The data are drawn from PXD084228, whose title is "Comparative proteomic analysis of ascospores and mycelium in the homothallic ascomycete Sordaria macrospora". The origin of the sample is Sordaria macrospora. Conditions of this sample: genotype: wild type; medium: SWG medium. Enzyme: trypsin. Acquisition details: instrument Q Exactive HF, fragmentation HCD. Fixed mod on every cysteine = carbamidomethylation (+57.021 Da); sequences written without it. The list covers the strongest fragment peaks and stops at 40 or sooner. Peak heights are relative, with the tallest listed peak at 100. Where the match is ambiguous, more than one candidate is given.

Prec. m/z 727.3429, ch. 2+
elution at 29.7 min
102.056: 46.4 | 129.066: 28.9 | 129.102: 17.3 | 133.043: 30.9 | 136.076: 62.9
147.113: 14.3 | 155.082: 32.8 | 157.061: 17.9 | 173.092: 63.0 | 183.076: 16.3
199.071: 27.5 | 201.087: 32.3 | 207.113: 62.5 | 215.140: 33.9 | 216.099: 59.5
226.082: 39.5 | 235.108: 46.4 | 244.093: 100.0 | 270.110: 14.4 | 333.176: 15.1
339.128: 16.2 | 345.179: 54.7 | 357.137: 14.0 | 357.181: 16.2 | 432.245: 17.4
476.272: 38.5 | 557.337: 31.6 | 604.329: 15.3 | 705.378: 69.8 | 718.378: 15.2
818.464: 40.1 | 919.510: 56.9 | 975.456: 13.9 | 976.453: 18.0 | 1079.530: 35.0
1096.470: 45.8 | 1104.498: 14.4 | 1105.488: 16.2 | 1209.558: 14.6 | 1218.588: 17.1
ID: EASSCTLTQLTS(fo)K [70%]; alternatively EASSCTLTQLT(fo)SK [20%]
The site of the modification is ambiguous.
From protein: Small ribosomal subunit protein eS1 (RPS1, A0A8S8ZXF1)
Residues: 175-187
Fragment annotation under the best match: y1 (147.113) | y4 (476.272) | y5 (604.329) | y6 (705.378) | y7 (818.464) | y8 (919.510) | b2 (201.087) | y1-H2O (129.102) | y3-H2O (345.179) | b2-H2O (183.076) | b3-H2O (270.110) | b4-H2O (357.137) | a1 (102.056) | a2 (173.092) | imm. C(cam) (133.043)